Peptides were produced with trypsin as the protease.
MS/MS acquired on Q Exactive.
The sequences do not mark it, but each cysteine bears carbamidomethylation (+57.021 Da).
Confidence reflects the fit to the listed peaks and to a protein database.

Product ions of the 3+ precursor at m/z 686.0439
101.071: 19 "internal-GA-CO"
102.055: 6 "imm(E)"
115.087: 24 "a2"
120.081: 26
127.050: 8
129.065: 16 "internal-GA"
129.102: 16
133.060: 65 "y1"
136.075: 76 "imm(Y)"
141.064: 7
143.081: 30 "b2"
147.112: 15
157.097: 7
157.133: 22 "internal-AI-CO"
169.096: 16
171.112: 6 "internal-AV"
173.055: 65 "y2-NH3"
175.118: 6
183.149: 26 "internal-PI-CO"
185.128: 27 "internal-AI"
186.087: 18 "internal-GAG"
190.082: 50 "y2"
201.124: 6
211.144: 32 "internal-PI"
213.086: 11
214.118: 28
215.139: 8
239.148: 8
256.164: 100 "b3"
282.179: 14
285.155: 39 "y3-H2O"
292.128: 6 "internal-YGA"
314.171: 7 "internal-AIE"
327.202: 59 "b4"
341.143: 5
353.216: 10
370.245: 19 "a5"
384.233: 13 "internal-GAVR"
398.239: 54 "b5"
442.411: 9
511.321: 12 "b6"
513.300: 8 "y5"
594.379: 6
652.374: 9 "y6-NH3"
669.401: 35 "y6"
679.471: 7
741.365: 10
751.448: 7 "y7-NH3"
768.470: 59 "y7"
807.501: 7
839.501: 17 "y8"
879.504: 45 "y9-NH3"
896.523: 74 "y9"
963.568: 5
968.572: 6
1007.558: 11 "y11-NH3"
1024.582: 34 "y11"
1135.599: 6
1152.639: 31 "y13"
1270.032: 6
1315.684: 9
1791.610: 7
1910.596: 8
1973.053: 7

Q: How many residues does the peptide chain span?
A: Residue count: 22.

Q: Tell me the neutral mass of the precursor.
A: In daltons, 2055.110, from (m/z − 1.00728) × 3.

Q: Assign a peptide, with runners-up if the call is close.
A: AAIAAIETYGAGAGAVRPIIGN - 0.99

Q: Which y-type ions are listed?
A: y1, y2, y5, y6, y7, y8, y9, y11 and y13.

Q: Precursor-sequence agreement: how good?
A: Using the theoretical m/z of 686.0444, one obtains an error of -0.7 ppm.

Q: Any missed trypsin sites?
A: No site was missed.